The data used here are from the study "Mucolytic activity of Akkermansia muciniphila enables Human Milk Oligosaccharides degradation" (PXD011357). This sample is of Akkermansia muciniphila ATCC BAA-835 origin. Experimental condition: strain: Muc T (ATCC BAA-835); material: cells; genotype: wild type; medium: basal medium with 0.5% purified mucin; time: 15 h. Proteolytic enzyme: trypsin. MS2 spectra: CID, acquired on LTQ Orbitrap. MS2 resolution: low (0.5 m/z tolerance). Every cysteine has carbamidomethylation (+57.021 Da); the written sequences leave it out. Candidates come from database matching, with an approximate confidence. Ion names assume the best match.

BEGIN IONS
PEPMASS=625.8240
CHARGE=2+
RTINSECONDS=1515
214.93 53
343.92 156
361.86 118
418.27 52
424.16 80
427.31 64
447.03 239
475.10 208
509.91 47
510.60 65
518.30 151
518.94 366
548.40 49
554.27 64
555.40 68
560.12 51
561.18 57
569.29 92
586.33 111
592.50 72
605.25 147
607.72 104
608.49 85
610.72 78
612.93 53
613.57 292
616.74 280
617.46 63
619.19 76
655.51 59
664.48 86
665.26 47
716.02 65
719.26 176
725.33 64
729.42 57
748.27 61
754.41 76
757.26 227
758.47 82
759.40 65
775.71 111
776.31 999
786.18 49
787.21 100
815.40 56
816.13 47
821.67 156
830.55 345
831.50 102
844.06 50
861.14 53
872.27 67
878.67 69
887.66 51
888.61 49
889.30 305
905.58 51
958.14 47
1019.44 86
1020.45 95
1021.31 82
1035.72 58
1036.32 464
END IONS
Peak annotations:
447.03: y4
518.30: y5
605.25: y6
719.26: y7
776.31: y8
889.30: y9
1036.32: y10
518.94: y10 2+
569.29: y11 2+
214.93: b2
361.86: b3
475.10: b4
861.14: b9
872.27: y9-NH3
1019.44: y10-NH3
343.92: b3-H2O
786.18: b8-H2O
787.21: b8-NH3
616.74: precursor-H2O 2+
What it could be: {"ITFLGNSAGNEK": "99%"}
Modified residues: none; Intensity explained: 52%; Bonds covered: 9 of 11; Taxon: Akkermansia muciniphila